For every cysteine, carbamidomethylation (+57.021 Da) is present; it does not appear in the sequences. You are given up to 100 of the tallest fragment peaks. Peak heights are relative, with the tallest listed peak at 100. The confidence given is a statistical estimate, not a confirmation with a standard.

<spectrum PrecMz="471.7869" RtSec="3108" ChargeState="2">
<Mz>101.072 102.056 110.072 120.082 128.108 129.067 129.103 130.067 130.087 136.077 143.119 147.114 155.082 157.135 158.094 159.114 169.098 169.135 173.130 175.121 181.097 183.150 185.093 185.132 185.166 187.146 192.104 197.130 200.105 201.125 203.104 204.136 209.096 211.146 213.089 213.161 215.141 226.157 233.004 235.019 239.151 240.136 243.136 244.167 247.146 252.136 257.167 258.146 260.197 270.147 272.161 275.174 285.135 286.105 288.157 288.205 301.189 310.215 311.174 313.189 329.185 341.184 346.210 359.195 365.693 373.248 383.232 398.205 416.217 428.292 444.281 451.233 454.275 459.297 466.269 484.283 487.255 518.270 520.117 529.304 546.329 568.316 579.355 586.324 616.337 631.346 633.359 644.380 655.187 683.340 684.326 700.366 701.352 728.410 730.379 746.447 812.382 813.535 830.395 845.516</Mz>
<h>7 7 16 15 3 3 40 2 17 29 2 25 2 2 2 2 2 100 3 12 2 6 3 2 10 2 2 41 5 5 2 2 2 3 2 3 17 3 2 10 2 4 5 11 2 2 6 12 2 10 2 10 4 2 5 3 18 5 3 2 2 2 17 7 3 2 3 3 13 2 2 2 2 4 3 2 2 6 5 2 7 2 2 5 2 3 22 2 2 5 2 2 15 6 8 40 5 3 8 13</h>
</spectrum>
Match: PVLSSIAQK
Conf.: 0.99
Mods: none; Chemical formula: C42H75N11O13; Theoretical neutral mass: 941.5546 Da; Bonds covered: 8 of 8; Protein match: 3DE-3beta-reductase (101735876, A0A1B2G267); Residues: 249-257; Protein's organism: Bombyx mori; Measured neutral mass: 941.559 Da; Termini: one end was not made by the enzyme; Stretches of unproven order: none
Labelled peaks: 147.114 = y_1, 275.174 = y_2, 346.210 = y_3, 459.297 = y_4, 546.329 = y_5, 633.359 = y_6, 746.447 = y_7, 845.516 = y_8, 197.130 = b_2, 310.215 = b_3, 484.283 = b_5, 129.103 = y_1-H2O, 130.087 = y_1-NH3, 258.146 = y_2-NH3, 329.185 = y_3-NH3, 529.304 = y_5-NH3, 616.337 = y_6-NH3, 466.269 = b_5-H2O, 579.355 = b_6-H2O, 169.135 = a_2, 157.135 = IA-CO internal, 173.130 = LS-CO internal, 185.132 = IA internal, 185.166 = VL-CO internal, 200.105 = AQ internal, 201.125 = LS internal, 213.161 = VL internal, 270.147 = LSS-H2O internal, 272.161 = SIA internal, 288.157 = LSS internal, 313.189 = IAQ internal, 359.195 = SSIA internal, 101.072 = immonium Q

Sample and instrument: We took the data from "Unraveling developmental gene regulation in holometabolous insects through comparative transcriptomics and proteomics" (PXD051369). The sample derives from Bombyx mori. Conditions of this sample: material: whole animal; time: egg, freshly laid (white); stage: egg. The protein sample was treated with trypsin for digestion. Measured on Orbitrap Exploris 480 (HCD).